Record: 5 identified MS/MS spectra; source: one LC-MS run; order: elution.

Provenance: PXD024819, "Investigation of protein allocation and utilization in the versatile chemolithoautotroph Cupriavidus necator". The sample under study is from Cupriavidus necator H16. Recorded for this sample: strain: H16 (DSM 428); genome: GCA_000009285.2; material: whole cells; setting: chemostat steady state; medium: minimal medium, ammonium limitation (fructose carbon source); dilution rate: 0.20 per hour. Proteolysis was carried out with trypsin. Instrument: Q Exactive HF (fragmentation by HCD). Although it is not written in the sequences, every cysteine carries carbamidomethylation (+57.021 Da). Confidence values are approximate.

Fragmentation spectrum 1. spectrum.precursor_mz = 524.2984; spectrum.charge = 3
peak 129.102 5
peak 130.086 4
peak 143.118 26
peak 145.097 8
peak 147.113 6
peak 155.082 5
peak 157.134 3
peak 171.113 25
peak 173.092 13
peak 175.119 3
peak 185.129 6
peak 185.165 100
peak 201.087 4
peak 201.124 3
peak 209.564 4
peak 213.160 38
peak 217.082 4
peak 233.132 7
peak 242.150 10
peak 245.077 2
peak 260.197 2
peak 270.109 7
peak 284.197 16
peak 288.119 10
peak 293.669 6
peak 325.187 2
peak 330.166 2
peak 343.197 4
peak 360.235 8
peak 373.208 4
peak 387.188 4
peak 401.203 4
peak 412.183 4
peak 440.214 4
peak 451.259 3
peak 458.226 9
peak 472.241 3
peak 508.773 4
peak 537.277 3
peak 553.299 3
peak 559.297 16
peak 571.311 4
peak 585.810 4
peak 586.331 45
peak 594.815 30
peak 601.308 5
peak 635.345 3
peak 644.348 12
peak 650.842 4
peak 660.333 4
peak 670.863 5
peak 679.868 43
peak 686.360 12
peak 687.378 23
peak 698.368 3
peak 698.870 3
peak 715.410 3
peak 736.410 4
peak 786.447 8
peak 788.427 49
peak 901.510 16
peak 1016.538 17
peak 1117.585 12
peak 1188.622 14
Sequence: VIAVATDITTPEGRK
Certainty: 99%
Chemical formula: C68H119N19O23 | Precursor error: +0.5 ppm | Explained intensity: 86% | Bond coverage: 12 of 14 | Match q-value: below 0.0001 | Organism: Cupriavidus necator
What each peak is:
peak 129.102 5 <y1-H2O>
peak 130.086 4 <y1-NH3>
peak 143.118 26 <internal AV-CO>
peak 145.097 8 <internal AT-CO>
peak 147.113 6 <y1>
peak 155.082 5 <internal AT-H2O>
peak 157.134 3 <internal IA-CO>
peak 171.113 25 <internal AV>
peak 173.092 13 <internal AT>
peak 175.119 3 <none>
peak 185.129 6 <internal IA>
peak 185.165 100 <a2>
peak 201.087 4 <none>
peak 201.124 3 <none>
peak 209.564 4 <none>
peak 213.160 38 <b2>
peak 217.082 4 <internal TD>
peak 233.132 7 <none>
peak 242.150 10 <internal AVA>
peak 245.077 2 <none>
peak 260.197 2 <none>
peak 270.109 7 <internal ATD-H2O>
peak 284.197 16 <b3>
peak 288.119 10 <internal ATD>
peak 293.669 6 <y5++>
peak 325.187 2 <none>
peak 330.166 2 <internal TDI>
peak 343.197 4 <internal AVAT>
peak 360.235 8 <y3>
peak 373.208 4 <none>
peak 387.188 4 <internal VATD>
peak 401.203 4 <internal ATDI>
peak 412.183 4 <none>
peak 440.214 4 <none>
peak 451.259 3 <y8++>
peak 458.226 9 <none>
peak 472.241 3 <none>
peak 508.773 4 <y9++>
peak 537.277 3 <none>
peak 553.299 3 <none>
peak 559.297 16 <y10++>
peak 571.311 4 <none>
peak 585.810 4 <y11-H2O++>
peak 586.331 45 <y5>
peak 594.815 30 <y11++>
peak 601.308 5 <none>
peak 635.345 3 <y12-H2O++>
peak 644.348 12 <y12++>
peak 650.842 4 <none>
peak 660.333 4 <none>
peak 670.863 5 <y13-H2O++>
peak 679.868 43 <y13++>
peak 686.360 12 <none>
peak 687.378 23 <y6>
peak 698.368 3 <none>
peak 698.870 3 <none>
peak 715.410 3 <none>
peak 736.410 4 <y14++>
peak 786.447 8 <none>
peak 788.427 49 <y7>
peak 901.510 16 <y8>
peak 1016.538 17 <y9>
peak 1117.585 12 <y10>
peak 1188.622 14 <y11>

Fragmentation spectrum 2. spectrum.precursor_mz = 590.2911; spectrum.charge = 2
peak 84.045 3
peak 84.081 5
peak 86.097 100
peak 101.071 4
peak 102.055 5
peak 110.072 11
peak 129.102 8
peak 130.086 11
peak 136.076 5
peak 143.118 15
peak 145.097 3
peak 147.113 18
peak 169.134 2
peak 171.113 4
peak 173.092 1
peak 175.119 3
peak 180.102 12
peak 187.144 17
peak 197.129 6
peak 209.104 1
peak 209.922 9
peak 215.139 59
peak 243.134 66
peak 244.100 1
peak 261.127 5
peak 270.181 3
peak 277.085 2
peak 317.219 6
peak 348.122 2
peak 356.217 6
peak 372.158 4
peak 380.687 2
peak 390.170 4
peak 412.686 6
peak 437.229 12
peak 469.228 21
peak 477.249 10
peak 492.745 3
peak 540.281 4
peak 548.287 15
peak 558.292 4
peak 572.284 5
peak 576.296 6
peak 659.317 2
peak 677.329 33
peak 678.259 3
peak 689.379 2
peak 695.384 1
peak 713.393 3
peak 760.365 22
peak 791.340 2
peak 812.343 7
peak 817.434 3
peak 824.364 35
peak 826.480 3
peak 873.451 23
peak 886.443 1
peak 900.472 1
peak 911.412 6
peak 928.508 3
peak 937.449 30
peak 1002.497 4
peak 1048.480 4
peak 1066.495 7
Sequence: LEIM(ox)EACGIK
Certainty: 99%
Chemical formula: C49H86N12O17S2 | Precursor error: +0.1 ppm | Explained intensity: 81% | Bond coverage: 8 of 9 | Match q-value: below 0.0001 | Organism: Cupriavidus necator
What each peak is:
peak 84.045 3 <imm E-H2O>
peak 84.081 5 <imm K-NH3>
peak 86.097 100 <imm L/I>
peak 101.071 4 <none>
peak 102.055 5 <imm E>
peak 110.072 11 <none>
peak 129.102 8 <y1-H2O>
peak 130.086 11 <y1-NH3>
peak 136.076 5 <none>
peak 143.118 15 <internal GI-CO>
peak 145.097 3 <none>
peak 147.113 18 <y1>
peak 169.134 2 <none>
peak 171.113 4 <internal GI>
peak 173.092 1 <none>
peak 175.119 3 <none>
peak 180.102 12 <none>
peak 187.144 17 <none>
peak 197.129 6 <none>
peak 209.104 1 <none>
peak 209.922 9 <none>
peak 215.139 59 <a2>
peak 243.134 66 <b2>
peak 244.100 1 <none>
peak 261.127 5 <internal IM(ox)>
peak 270.181 3 <none>
peak 277.085 2 <internal M(ox)E>
peak 317.219 6 <y3>
peak 348.122 2 <internal M(ox)EA>
peak 356.217 6 <b3>
peak 372.158 4 <internal EIM(ox)-H2O>
peak 380.687 2 <y7-CH4SO++>
peak 390.170 4 <internal EIM(ox)>
peak 412.686 6 <y7++>
peak 437.229 12 <y8-CH4SO++>
peak 469.228 21 <y8++>
peak 477.249 10 <y4>
peak 492.745 3 <none>
peak 540.281 4 <none>
peak 548.287 15 <y5>
peak 558.292 4 <p-CH4SO++>
peak 572.284 5 <none>
peak 576.296 6 <none>
peak 659.317 2 <y6-H2O>
peak 677.329 33 <y6>
peak 678.259 3 <none>
peak 689.379 2 <none>
peak 695.384 1 <none>
peak 713.393 3 <none>
peak 760.365 22 <y7-CH4SO>
peak 791.340 2 <none>
peak 812.343 7 <none>
peak 817.434 3 <none>
peak 824.364 35 <y7>
peak 826.480 3 <none>
peak 873.451 23 <y8-CH4SO>
peak 886.443 1 <none>
peak 900.472 1 <none>
peak 911.412 6 <none>
peak 928.508 3 <none>
peak 937.449 30 <y8>
peak 1002.497 4 <y9-CH4SO>
peak 1048.480 4 <y9-H2O>
peak 1066.495 7 <y9>

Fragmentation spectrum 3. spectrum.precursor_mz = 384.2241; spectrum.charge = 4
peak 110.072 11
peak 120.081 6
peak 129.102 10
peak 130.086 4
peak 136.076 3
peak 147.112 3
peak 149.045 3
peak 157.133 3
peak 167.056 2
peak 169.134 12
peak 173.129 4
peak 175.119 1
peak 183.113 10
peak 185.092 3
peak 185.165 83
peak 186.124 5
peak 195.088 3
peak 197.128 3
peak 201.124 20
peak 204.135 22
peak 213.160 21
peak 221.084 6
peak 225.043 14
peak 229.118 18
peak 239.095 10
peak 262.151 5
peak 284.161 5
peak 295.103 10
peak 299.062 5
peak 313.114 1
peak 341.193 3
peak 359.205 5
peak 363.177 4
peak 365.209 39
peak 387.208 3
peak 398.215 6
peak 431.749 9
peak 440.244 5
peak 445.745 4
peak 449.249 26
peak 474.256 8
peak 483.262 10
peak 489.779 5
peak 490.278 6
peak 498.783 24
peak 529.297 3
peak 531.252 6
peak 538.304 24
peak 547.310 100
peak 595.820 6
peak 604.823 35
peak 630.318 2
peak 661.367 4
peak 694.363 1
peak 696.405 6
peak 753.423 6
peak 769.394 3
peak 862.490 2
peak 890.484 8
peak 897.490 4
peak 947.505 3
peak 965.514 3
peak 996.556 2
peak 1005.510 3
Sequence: LVIDPVTRIEGHGK
Certainty: 99%
Chemical formula: C68H116N20O20 | Precursor error: -0.1 ppm | Explained intensity: 76% | Bond coverage: 9 of 13 | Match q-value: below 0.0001 | Organism: Cupriavidus necator
What each peak is:
peak 110.072 11 <imm H>
peak 120.081 6 <none>
peak 129.102 10 <y1-H2O>
peak 130.086 4 <y1-NH3>
peak 136.076 3 <none>
peak 147.112 3 <y1>
peak 149.045 3 <none>
peak 157.133 3 <none>
peak 167.056 2 <none>
peak 169.134 12 <internal PV-CO>
peak 173.129 4 <internal VT-CO>
peak 175.119 1 <none>
peak 183.113 10 <internal VT-H2O>
peak 185.092 3 <none>
peak 185.165 83 <a2>
peak 186.124 5 <y2-H2O>
peak 195.088 3 <internal GH>
peak 197.128 3 <internal PV>
peak 201.124 20 <internal VT>
peak 204.135 22 <y2>
peak 213.160 21 <b2>
peak 221.084 6 <none>
peak 225.043 14 <none>
peak 229.118 18 <internal ID>
peak 239.095 10 <none>
peak 262.151 5 <none>
peak 284.161 5 <none>
peak 295.103 10 <none>
peak 299.062 5 <none>
peak 313.114 1 <none>
peak 341.193 3 <y3>
peak 359.205 5 <none>
peak 363.177 4 <none>
peak 365.209 39 <y10+++>
peak 387.208 3 <none>
peak 398.215 6 <y4>
peak 431.749 9 <none>
peak 440.244 5 <y8-H2O++>
peak 445.745 4 <none>
peak 449.249 26 <y8++>
peak 474.256 8 <none>
peak 483.262 10 <none>
peak 489.779 5 <y9-H2O++>
peak 490.278 6 <none>
peak 498.783 24 <y9++>
peak 529.297 3 <none>
peak 531.252 6 <none>
peak 538.304 24 <y10-H2O++>
peak 547.310 100 <y10++>
peak 595.820 6 <y11-H2O++>
peak 604.823 35 <y11++>
peak 630.318 2 <none>
peak 661.367 4 <y12++>
peak 694.363 1 <none>
peak 696.405 6 <internal PVTRIE>
peak 753.423 6 <none>
peak 769.394 3 <none>
peak 862.490 2 <none>
peak 890.484 8 <none>
peak 897.490 4 <y8>
peak 947.505 3 <none>
peak 965.514 3 <none>
peak 996.556 2 <y9>
peak 1005.510 3 <none>

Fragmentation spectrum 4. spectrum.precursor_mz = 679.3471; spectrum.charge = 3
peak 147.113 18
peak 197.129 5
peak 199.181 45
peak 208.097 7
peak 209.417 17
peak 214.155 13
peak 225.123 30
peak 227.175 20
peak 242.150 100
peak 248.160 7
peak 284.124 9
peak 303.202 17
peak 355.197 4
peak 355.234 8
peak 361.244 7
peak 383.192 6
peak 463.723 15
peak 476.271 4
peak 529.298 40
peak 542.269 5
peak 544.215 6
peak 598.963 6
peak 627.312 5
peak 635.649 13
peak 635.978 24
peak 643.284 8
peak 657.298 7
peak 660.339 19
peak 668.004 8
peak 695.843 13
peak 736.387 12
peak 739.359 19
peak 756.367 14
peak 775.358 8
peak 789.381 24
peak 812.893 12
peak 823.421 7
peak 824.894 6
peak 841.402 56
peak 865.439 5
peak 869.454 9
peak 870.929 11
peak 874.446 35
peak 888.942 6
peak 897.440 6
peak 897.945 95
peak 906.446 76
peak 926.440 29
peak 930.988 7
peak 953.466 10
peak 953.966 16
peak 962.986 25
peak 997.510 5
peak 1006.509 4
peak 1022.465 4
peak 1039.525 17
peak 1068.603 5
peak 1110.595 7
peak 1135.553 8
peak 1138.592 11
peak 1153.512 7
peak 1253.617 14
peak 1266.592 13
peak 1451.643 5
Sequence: LQLGFSHDVIHEMPEGVK
Certainty: 99%
Chemical formula: C91H142N24O27S | Precursor error: -0.1 ppm | Explained intensity: 58% | Bond coverage: 14 of 17 | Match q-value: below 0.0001 | Organism: Cupriavidus necator
What each peak is:
peak 147.113 18 <y1>
peak 197.129 5 <none>
peak 199.181 45 <none>
peak 208.097 7 <none>
peak 209.417 17 <none>
peak 214.155 13 <a2>
peak 225.123 30 <b2-NH3>
peak 227.175 20 <none>
peak 242.150 100 <b2>
peak 248.160 7 <none>
peak 284.124 9 <internal PEG>
peak 303.202 17 <y3>
peak 355.197 4 <none>
peak 355.234 8 <b3>
peak 361.244 7 <none>
peak 383.192 6 <internal PEGV>
peak 463.723 15 <y8++>
peak 476.271 4 <none>
peak 529.298 40 <y5>
peak 542.269 5 <none>
peak 544.215 6 <none>
peak 598.963 6 <y16+++>
peak 627.312 5 <y11++>
peak 635.649 13 <none>
peak 635.978 24 <none>
peak 643.284 8 <none>
peak 657.298 7 <none>
peak 660.339 19 <y6>
peak 668.004 8 <none>
peak 695.843 13 <y12++>
peak 736.387 12 <none>
peak 739.359 19 <y13++>
peak 756.367 14 <none>
peak 775.358 8 <none>
peak 789.381 24 <y7>
peak 812.893 12 <y14++>
peak 823.421 7 <none>
peak 824.894 6 <none>
peak 841.402 56 <y15++>
peak 865.439 5 <none>
peak 869.454 9 <none>
peak 870.929 11 <none>
peak 874.446 35 <none>
peak 888.942 6 <y16-H2O++>
peak 897.440 6 <none>
peak 897.945 95 <y16++>
peak 906.446 76 <none>
peak 926.440 29 <y8>
peak 930.988 7 <none>
peak 953.466 10 <y17-NH3++>
peak 953.966 16 <y17-NH3++ M+1>
peak 962.986 25 <none>
peak 997.510 5 <b9>
peak 1006.509 4 <none>
peak 1022.465 4 <none>
peak 1039.525 17 <y9>
peak 1068.603 5 <none>
peak 1110.595 7 <b10>
peak 1135.553 8 <none>
peak 1138.592 11 <y10>
peak 1153.512 7 <none>
peak 1253.617 14 <y11>
peak 1266.592 13 <none>
peak 1451.643 5 <none>
Probably mixed in: ILAGDRVTLEM(ox)SPYDLTK, charge 3, m/z 680.02; its peaks: b2 227.175, y2 248.160, y3 361.244, y4 476.271, y6 736.387, y7 823.421, b10 1068.603

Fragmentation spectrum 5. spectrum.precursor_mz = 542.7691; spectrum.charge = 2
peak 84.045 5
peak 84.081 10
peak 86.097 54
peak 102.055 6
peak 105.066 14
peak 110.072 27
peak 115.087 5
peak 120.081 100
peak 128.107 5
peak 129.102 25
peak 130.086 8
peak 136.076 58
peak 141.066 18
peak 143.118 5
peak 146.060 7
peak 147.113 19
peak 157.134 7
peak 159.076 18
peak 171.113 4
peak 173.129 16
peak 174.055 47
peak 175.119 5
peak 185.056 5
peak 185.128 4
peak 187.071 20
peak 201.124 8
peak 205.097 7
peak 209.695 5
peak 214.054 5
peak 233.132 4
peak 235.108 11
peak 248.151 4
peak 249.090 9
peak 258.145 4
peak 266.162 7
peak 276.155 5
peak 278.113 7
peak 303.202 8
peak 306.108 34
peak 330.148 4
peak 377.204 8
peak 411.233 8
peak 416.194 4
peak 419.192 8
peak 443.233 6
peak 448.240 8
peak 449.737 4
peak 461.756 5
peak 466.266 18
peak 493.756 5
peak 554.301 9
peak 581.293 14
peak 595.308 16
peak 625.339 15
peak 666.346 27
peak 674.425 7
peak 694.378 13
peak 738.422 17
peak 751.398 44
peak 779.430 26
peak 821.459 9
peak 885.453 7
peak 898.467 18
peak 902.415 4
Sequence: ADFGLDYGVK
Certainty: 99%
Chemical formula: C50H73N11O16 | Precursor error: -0.0 ppm | Explained intensity: 49% | Bond coverage: 7 of 9 | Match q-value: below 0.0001 | Organism: Cupriavidus necator
What each peak is:
peak 84.045 5 <none>
peak 84.081 10 <imm K-NH3>
peak 86.097 54 <imm L/I>
peak 102.055 6 <none>
peak 105.066 14 <none>
peak 110.072 27 <none>
peak 115.087 5 <none>
peak 120.081 100 <imm F>
peak 128.107 5 <none>
peak 129.102 25 <y1-H2O>
peak 130.086 8 <y1-NH3>
peak 136.076 58 <imm Y>
peak 141.066 18 <none>
peak 143.118 5 <internal GL-CO>
peak 146.060 7 <none>
peak 147.113 19 <y1>
peak 157.134 7 <none>
peak 159.076 18 <a2>
peak 171.113 4 <internal GL>
peak 173.129 16 <none>
peak 174.055 47 <none>
peak 175.119 5 <none>
peak 185.056 5 <none>
peak 185.128 4 <none>
peak 187.071 20 <b2>
peak 201.124 8 <none>
peak 205.097 7 <internal FG>
peak 209.695 5 <none>
peak 214.054 5 <none>
peak 233.132 4 <none>
peak 235.108 11 <none>
peak 248.151 4 <none>
peak 249.090 9 <none>
peak 258.145 4 <none>
peak 266.162 7 <none>
peak 276.155 5 <none>
peak 278.113 7 <none>
peak 303.202 8 <y3>
peak 306.108 34 <none>
peak 330.148 4 <none>
peak 377.204 8 <none>
peak 411.233 8 <none>
peak 416.194 4 <none>
peak 419.192 8 <none>
peak 443.233 6 <none>
peak 448.240 8 <none>
peak 449.737 4 <y8++>
peak 461.756 5 <none>
peak 466.266 18 <y4>
peak 493.756 5 <none>
peak 554.301 9 <none>
peak 581.293 14 <y5>
peak 595.308 16 <none>
peak 625.339 15 <none>
peak 666.346 27 <none>
peak 674.425 7 <none>
peak 694.378 13 <y6>
peak 738.422 17 <none>
peak 751.398 44 <y7>
peak 779.430 26 <none>
peak 821.459 9 <none>
peak 885.453 7 <none>
peak 898.467 18 <y8>
peak 902.415 4 <none>
Probably mixed in: VTM(ox)LAFM(ox)IK, charge 2, m/z 543.29; its peaks: b2 201.124, y4 554.301, y5 625.339, y6 738.422, y7 885.453